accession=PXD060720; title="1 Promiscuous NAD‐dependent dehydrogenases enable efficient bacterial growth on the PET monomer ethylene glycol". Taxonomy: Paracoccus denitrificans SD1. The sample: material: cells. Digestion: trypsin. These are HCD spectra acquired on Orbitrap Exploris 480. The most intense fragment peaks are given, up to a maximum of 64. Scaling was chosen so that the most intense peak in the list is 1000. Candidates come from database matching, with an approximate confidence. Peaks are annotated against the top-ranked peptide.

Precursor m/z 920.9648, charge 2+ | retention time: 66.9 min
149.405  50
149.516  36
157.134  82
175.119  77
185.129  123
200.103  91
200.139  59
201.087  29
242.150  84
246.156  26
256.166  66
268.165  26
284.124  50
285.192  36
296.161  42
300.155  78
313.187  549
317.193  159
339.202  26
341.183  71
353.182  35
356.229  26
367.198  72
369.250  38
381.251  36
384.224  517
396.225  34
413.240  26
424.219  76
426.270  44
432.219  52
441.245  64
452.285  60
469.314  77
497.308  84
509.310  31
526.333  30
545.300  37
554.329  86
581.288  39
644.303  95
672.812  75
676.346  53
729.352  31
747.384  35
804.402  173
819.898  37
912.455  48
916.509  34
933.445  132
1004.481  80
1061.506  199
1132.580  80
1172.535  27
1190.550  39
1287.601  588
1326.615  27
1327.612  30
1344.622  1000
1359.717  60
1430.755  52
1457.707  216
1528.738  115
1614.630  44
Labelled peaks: y1 +R at 175.119 | y2 +A at 246.156 | y3 +A at 317.193 | y4 +D at 432.219 | y5 +L at 545.300 | y6 +M at 676.346 | y7 +A at 747.384 | y8 +G at 804.402 | y9 +E at 933.445 | y10 +A at 1004.481 | y11 +G at 1061.506 | y12 +E at 1190.550 | y13 +P at 1287.601 | y13++ at 644.303 | y14 +G at 1344.622 | y14++ at 672.812 | y15 +L at 1457.707 | y15++ at 729.352 | y16 +A at 1528.738 | b2 +AL at 185.129 | b3 +Q at 313.187 | b4 +A at 384.224 | b5 +L at 497.308 | b6 +G at 554.329 | y12-H2O at 1172.535 | y14-H2O at 1326.615 | y17-H2O++ at 819.898 | b3-NH3 at 296.161 | b4-NH3 at 367.198 | a2 at 157.134 | a3 at 285.192 | a4 at 356.229 | a5 at 469.314 | a6 at 526.333 | p-NH3++ at 912.455 | int QA at 200.103 | int AE at 201.087 | int LQ at 242.150 | int LGP at 268.165 | int GPE at 284.124 | int LDA at 300.155 | int ALGP at 339.202 | int LQAL at 426.270 | y14-H2O 13C at 1327.612
Top hit: ALQALGPEGAEGAMLDAAR
ID confidence: 99%
Alternatives: none close
PTMs: none; Calculated monoisotopic mass: 1839.9149 Da; Mass error: +0.1 ppm; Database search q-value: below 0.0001; Source protein: DNA repair protein RecN (Pden_4484, A1BAK4); Position in protein: 228-246; Taxon: Paracoccus denitrificans; Neutral mass: 1839.915 Da